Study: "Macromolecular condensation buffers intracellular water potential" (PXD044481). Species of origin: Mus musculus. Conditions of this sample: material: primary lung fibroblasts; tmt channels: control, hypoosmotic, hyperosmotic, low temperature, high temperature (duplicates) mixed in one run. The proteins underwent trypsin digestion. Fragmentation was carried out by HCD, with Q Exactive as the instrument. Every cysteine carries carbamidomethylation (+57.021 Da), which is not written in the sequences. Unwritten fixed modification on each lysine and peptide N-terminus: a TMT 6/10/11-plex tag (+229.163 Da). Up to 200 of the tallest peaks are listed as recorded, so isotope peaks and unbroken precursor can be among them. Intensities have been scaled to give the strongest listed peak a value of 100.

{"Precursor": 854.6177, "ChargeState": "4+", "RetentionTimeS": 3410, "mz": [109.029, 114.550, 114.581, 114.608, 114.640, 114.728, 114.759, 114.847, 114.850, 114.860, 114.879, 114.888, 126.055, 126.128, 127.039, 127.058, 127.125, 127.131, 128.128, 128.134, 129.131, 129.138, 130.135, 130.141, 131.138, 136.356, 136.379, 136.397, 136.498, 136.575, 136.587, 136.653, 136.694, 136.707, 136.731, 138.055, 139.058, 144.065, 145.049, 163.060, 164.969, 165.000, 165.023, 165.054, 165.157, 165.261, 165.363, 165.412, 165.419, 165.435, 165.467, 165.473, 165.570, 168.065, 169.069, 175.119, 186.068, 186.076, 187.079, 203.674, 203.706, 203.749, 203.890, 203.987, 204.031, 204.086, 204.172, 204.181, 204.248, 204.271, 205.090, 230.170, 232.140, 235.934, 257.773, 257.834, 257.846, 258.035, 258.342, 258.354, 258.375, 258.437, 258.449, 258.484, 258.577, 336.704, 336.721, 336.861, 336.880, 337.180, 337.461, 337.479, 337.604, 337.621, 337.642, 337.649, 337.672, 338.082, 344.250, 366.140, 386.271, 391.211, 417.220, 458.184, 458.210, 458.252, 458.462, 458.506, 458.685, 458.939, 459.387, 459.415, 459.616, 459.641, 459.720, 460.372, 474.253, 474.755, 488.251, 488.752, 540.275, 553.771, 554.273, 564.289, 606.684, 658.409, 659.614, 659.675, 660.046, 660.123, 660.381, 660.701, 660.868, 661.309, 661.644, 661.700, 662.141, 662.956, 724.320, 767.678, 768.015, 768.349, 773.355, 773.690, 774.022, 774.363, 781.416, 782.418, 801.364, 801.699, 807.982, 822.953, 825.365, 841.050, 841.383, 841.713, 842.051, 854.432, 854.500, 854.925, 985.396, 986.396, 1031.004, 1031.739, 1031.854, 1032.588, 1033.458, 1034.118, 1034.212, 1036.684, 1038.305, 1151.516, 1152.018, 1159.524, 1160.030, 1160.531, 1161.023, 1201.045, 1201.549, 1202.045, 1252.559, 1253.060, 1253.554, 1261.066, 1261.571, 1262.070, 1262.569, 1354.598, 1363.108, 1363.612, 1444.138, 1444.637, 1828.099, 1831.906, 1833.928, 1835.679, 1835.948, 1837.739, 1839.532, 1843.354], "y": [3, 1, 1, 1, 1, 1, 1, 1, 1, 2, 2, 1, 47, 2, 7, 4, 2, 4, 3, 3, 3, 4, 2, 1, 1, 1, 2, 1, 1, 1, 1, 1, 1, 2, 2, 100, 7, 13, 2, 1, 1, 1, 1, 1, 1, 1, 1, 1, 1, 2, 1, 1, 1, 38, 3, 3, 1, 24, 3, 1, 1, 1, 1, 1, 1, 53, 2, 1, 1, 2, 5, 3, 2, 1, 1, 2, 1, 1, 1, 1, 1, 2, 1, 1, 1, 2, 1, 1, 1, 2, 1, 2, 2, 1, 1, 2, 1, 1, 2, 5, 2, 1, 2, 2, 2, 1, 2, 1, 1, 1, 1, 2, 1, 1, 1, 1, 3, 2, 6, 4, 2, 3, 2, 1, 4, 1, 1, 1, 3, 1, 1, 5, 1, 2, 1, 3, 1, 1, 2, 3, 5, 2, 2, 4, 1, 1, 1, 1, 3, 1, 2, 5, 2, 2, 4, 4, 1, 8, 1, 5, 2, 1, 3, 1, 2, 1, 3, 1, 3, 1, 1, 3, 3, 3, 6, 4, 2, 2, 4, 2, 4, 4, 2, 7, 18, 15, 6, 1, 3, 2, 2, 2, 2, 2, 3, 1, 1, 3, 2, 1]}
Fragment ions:
- ox HexNAc fragment, 138.055
- ox HexNAc, 204.086
- ox HexNAc-2H2O, 168.065
- ox HexNAc-H2O, 186.076
- Y1++ iso1, 1261.571
- Y1++ iso2, 1262.070
- ox HexNAc fragment, 144.065
- ox HexNAc fragment iso1, 139.058
- Y1++, 1261.066
- b6++, 488.251
- Y1++ iso3, 1262.569
- Y0++ iso1, 1160.030
- ox HexHexNAc, 366.140
- Y0+++ iso1, 773.690
- reporter ion, 127.131
- reporter ion, 129.138
- Y0++ iso2, 1160.531
- b6++ iso1, 488.752
- Y1+++ iso1, 841.383
- Y1+++ iso2, 841.713
- b7++, 553.771
- Y0++, 1159.524
- y1, 175.119
- ox HexNAc-2H2O iso1, 169.069
- reporter ion, 129.131
- cleaved tag, 230.170
- reporter ion, 128.128
- reporter ion, 128.134
- ox HexNAc-H2O iso1, 187.079
- reporter ion, 126.128
- b1, 386.271
- Y1+++, 841.050
- reporter ion, 130.135
- y8, 985.396
- b7++ iso1, 554.273
- Y0+++, 773.355
- reporter ion, 127.125
- y7, 825.365
- y6, 724.320
- Y0++ iso3, 1161.023
- y4, 417.220
- y2, 232.140
- b4++, 391.211
- Y0+++ iso3, 774.363
- reporter ion, 130.141
- Y0+++ iso2, 774.022
- y8 iso1, 986.396
- reporter ion, 131.138
- Y1+++ iso3, 842.051
Rank 1: RHEEGHMLN(+1095.40)CTCFGQGR isolated at M+2
How sure: good
Modifications: an N-glycan of composition HexNAc3Hex3 on N9; Monoisotopic mass: 3412.4432 Da; Backbone bonds with an ion: 10 of 16; Order not shown by the fragments: H2-E4, G5-H6, L8-N9, C12-F13, G14-Q15